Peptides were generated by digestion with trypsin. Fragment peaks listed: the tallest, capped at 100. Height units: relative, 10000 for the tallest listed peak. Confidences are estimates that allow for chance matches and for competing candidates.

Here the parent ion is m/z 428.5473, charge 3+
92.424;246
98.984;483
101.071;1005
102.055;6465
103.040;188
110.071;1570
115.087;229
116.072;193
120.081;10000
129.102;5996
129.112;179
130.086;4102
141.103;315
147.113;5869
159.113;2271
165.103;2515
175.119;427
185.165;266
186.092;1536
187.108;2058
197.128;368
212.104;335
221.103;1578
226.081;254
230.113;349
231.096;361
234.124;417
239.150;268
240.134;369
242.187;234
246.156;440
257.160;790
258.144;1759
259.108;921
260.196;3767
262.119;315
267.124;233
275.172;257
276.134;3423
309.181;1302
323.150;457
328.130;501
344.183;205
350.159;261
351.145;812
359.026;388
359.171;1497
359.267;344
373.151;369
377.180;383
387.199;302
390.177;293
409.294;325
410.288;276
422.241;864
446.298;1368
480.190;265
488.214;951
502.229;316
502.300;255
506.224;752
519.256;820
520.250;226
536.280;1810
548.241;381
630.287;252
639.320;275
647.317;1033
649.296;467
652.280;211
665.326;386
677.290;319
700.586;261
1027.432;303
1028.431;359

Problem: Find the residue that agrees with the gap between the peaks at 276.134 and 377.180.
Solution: The peaks are 101.046 apart, matching threonine (T) with residue mass 101.048.

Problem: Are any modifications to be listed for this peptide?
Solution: No reportable modification.

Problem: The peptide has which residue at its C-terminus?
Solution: The residue is lysine (K).

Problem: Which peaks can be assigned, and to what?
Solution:
147.113 y1 +K
275.172 y2 +Q
422.241 y3 +F
536.280 y4 +N
665.326 y5 +E
276.134 b2 +FQ
377.180 b3 +T
506.224 b4 +E
129.102 y1-H2O
130.086 y1-NH3
257.160 y2-H2O
258.144 y2-NH3
519.256 y4-NH3
647.317 y5-H2O
259.108 b2-NH3
359.171 b3-H2O
488.214 b4-H2O
212.104 internal QT-H2O
230.113 internal QT
231.096 internal TE
234.124 internal NF-CO
262.119 internal NF
344.183 internal TEI
390.177 internal NFQ
101.071 immonium Q
102.055 immonium E
120.081 immonium F

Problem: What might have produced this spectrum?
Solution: FQTEIENFQK (99%)

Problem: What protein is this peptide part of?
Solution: Cag pathogenicity island protein (cagA, Q8KZI5, Helicobacter pylori), residues 426 to 435.

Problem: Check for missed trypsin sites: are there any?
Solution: Zero.

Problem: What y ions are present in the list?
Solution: y1, y2, y3, y4 and y5.

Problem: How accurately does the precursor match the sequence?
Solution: With a calculated m/z of 428.5471, the error comes to +0.5 ppm.